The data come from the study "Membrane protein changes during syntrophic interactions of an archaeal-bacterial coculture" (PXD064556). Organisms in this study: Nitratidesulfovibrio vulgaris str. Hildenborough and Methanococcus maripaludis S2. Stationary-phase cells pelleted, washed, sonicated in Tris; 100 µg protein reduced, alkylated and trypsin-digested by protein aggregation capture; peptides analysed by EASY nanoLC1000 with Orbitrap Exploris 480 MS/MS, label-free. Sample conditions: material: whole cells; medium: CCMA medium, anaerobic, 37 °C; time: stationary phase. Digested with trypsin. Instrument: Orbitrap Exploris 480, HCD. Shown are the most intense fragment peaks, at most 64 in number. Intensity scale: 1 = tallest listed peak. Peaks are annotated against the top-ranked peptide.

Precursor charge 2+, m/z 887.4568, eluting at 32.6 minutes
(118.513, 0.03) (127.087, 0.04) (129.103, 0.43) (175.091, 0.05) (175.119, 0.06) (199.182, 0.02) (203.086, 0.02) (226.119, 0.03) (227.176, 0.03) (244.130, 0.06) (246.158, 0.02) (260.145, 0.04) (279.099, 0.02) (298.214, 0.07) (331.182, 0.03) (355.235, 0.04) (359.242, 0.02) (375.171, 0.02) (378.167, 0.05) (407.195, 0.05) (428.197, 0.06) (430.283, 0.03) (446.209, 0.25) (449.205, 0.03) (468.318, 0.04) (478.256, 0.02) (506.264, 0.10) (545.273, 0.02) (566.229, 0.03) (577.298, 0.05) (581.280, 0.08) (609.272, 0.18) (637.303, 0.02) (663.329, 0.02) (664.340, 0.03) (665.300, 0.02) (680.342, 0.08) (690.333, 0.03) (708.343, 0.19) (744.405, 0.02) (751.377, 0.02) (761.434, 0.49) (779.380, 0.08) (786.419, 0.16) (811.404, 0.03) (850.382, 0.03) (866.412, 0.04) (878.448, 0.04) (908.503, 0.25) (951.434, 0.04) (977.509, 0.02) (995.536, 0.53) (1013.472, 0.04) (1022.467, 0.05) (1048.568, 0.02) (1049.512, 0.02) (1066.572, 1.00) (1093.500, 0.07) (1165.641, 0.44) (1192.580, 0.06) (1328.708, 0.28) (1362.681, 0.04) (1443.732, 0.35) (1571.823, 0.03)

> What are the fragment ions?
* 1066.572 = y10
* 995.536 = y9
* 761.434 = y7
* 1165.641 = y11
* 1443.732 = y13
* 1328.708 = y12
* 446.209 = b4
* 908.503 = y8
* 708.343 = b6
* 609.272 = b5
* 786.419 = y14 2+
* 506.264 = internal KDYV
* 779.380 = b7
* 680.342 = a6
* 581.280 = a5
* 1093.500 = b10-NH3
* 428.197 = b4-H2O
* 244.130 = internal KD
* 175.119 = y1
* 407.195 = internal KDY
* 175.091 = a2
* 378.167 = internal DYV
* 260.145 = internal MK
* 866.412 = b8
* 1013.472 = b9
* 878.448 = precursor-H2O 2+
* 1571.823 = y14
* 449.205 = internal DYVA
* 331.182 = b3
* 690.333 = b6-H2O
* 430.283 = y4
* 359.242 = y3
* 744.405 = y7-NH3
* 279.099 = internal DY
* 246.158 = y2
* 637.303 = b11 2+
* 375.171 = internal MKD
* 203.086 = b2
* 1048.568 = y10-H2O

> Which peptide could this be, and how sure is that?
#1 AMKDYVASFPYAAIAR (0.99)
Likely co-fragmented peptide: LIAIGIVAATGDETATEK [z=2] - b2 227.176, b3 298.214, b5 468.318, y8 850.382, y9 951.434, y10 1022.467, y12 1192.580, y14 1362.681